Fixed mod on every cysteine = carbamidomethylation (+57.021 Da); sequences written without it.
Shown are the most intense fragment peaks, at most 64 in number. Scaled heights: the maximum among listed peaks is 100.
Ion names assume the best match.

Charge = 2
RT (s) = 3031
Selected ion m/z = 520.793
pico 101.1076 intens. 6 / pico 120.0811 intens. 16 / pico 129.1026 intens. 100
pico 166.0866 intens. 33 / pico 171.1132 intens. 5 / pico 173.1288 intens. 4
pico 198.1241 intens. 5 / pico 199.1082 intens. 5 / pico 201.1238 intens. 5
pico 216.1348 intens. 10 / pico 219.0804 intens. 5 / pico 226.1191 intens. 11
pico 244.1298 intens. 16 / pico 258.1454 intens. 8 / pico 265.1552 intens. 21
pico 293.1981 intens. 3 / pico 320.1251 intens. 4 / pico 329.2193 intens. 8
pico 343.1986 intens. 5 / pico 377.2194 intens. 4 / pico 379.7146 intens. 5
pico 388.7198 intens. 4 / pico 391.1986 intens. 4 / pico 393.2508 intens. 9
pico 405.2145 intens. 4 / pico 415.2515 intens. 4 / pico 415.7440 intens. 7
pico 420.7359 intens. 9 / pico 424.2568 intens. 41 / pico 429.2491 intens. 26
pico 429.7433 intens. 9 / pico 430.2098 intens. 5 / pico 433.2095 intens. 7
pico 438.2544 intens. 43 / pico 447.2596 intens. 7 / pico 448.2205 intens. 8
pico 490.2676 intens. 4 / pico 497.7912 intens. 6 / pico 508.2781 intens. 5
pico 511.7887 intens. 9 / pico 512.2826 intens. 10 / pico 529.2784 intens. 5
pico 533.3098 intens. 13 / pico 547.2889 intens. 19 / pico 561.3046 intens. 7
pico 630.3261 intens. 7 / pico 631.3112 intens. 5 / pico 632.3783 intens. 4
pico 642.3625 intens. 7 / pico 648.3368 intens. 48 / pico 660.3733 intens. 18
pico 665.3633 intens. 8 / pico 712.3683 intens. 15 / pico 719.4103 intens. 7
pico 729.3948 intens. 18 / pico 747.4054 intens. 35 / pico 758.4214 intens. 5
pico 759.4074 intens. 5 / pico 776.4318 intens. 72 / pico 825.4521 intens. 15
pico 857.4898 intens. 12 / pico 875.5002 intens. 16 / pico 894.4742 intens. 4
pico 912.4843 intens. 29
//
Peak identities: {"101.1076": "a1", "120.0811": "imm. F", "166.0866": "y1", "171.1132": "int(LG)", "173.1288": "int(SL-CO)", "198.1241": "b2-H2O", "199.1082": "b2-NH3", "201.1238": "int(SL)", "216.1348": "b2", "244.1298": "int(DK)", "258.1454": "int(SLG)", "265.1552": "y2", "320.1251": "int(GFD)", "329.2193": "b3", "343.1986": "int(DKV)", "379.7146": "b7-H2O++", "388.7198": "b7++", "391.1986": "int(FDK)", "393.2508": "y3", "405.2145": "int(SLGF)", "429.2491": "b8-H2O++", "429.7433": "b8-NH3++", "433.2095": "int(LGFD)", "438.2544": "b8++", "448.2205": "int(GFDK)", "490.2676": "y4-H2O", "508.2781": "y4", "511.7887": "prec-H2O++", "512.2826": "prec-NH3++", "533.3098": "b5", "630.3261": "b6-H2O", "631.3112": "b6-NH3", "648.3368": "b6", "712.3683": "y6", "758.4214": "b7-H2O", "759.4074": "b7-NH3", "776.4318": "b7", "825.4521": "y7", "857.4898": "b8-H2O", "875.5002": "b8", "894.4742": "y8-H2O", "912.4843": "y8"}
Proposed peptide: KSLGFDKVF, probability 99%
Modifications: none
Chemical formula: C50H77N11O13
Theoretical neutral mass: 1039.5702 Da
Bonds covered: 7 of 8
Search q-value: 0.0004
Organism: Homo sapiens

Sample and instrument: Biological source: Homo sapiens. The protein sample was treated with chymotrypsin for digestion. Fragmented by HCD.